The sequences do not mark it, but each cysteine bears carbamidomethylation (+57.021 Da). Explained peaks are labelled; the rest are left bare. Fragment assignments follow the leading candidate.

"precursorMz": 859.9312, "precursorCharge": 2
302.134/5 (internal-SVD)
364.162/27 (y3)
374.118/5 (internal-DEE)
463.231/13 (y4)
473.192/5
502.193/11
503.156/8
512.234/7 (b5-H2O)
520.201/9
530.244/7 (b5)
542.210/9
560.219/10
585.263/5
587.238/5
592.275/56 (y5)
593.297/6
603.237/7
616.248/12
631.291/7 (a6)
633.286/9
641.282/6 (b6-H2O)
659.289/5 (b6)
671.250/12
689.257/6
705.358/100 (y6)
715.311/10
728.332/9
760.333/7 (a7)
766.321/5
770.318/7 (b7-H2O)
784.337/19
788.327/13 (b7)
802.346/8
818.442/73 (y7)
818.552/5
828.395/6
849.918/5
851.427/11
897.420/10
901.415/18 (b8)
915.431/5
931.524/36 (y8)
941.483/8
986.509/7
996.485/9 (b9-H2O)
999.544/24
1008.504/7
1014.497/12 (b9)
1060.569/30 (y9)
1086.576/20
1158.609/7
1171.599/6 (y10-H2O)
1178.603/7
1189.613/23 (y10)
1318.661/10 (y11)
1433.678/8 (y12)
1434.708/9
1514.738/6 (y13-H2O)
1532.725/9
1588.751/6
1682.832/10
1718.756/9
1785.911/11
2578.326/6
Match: VSVDEEELIIEVCGK [80%]; or VSVDEEELLIEVCGK [20%]

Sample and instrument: Digestion enzyme: trypsin. MS instrument: timsTOF Pro.